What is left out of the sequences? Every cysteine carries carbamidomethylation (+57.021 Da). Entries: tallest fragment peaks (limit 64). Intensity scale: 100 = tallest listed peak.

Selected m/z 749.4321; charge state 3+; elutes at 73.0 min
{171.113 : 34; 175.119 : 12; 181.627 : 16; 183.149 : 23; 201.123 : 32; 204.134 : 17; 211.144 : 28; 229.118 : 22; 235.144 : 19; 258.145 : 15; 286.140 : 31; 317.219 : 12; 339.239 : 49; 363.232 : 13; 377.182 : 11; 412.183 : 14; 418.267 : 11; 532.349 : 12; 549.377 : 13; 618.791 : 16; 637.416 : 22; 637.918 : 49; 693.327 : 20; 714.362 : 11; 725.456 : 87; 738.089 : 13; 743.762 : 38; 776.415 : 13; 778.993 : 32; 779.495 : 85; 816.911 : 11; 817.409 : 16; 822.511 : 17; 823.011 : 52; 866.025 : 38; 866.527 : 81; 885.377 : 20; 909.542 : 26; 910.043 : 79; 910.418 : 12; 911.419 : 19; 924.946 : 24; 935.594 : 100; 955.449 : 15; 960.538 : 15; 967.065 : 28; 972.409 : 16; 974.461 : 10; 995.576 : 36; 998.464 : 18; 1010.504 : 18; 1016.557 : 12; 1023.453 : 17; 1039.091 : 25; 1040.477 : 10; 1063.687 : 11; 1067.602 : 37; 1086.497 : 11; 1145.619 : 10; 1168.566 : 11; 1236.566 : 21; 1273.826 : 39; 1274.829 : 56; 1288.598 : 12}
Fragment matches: 171.11 [b2], 201.12 [y4-NH3++], 204.13 [y2], 258.15 [b3], 317.22 [y3], 339.24 [internal PLK], 363.23 [y7++], 412.18 [b5-NH3], 418.27 [y4], 532.35 [y10++], 549.38 [internal PLKPL], 637.42 [y12++], 725.46 [y7], 743.76 [p-NH3+++], 778.99 [y15++], 822.51 [y16++], 866.03 [y17++], 909.54 [y18++], 935.59 [y9], 955.45 [b11-H2O], 1063.69 [y10], 1273.83 [y12], 1274.83 [y12 13C]
Interpretation: LGSGNSSSPSVPLKPLPPLTLGK, probability 99%
Mods: none
Explained intensity: 42%
Bond coverage: 13 of 22
Precursor neutral mass: 2245.274 Da

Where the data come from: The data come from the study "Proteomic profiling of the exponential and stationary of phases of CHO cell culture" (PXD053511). The analysed material came from Cricetulus griseus. A non-antibody-producing CHO-K1GS cell line was grown in shake flasks to compare the proteome of exponential and stationary growth phases. Cells were harvested at 96 h (exponential, n = 4 flasks) and at 168 h (stationary, n = 4 flasks) after seeding. Sample details: strain: CHO-K1GS (non-antibody producing); material: cell pellet; medium: CD FortiCHO with 4 mM L-glutamine; treatment: cycloheximide before harvest; dose: 100 µg/ml for 5 min; time: 96 h (exponential phase). For digestion, trypsin was used. Acquired on Orbitrap Eclipse with HCD.